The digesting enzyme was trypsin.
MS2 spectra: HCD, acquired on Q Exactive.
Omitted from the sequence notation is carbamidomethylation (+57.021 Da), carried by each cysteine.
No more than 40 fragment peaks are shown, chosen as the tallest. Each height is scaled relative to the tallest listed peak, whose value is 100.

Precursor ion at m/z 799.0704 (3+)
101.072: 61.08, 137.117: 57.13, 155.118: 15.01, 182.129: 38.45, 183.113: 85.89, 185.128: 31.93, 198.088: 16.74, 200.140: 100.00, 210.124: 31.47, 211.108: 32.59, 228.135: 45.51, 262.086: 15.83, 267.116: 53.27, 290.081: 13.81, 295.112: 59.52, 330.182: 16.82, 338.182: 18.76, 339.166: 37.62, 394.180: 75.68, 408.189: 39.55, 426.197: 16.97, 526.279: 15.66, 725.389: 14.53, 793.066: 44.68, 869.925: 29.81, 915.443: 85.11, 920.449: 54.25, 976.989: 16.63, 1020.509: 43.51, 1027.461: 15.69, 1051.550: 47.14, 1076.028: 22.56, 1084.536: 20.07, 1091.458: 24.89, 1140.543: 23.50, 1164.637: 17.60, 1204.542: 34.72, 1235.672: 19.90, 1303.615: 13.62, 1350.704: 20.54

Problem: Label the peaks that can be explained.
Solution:
y1 +R[+10.0083]: 185.128
y8: 915.443
y9 +K[+8.0142]: 1051.550
y9 2+: 526.279
y10 +L: 1164.637
y11 +A: 1235.672
y12 +D: 1350.704
y13 2+ +V: 725.389
y15 2+ +CE: 869.925
y16 2+ +T: 920.449
y17 2+ +L: 976.989
y18 2+ +S: 1020.509
y19 2+ +Q: 1084.536
b2 +QV: 228.135
y19-NH3 2+: 1076.028
b2-H2O: 210.124
b2-NH3: 211.108
b3-H2O: 338.182
b3-NH3: 339.166
b4-NH3: 426.197
a1: 101.072
a2: 200.140
p-H2O 3+: 793.066
int(TC): 262.086
int(CE): 290.081

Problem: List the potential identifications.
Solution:
1. QVQSLTCEVDALK[+8.0142]GTNESLER[+10.0083] - 99%

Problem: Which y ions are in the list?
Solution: y1, y8, y9, y10, y11, y12, y13, y15, y16, y17, y18 and y19.

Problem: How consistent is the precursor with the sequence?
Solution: theoretical_mz=799.0678; error=+3.3 ppm.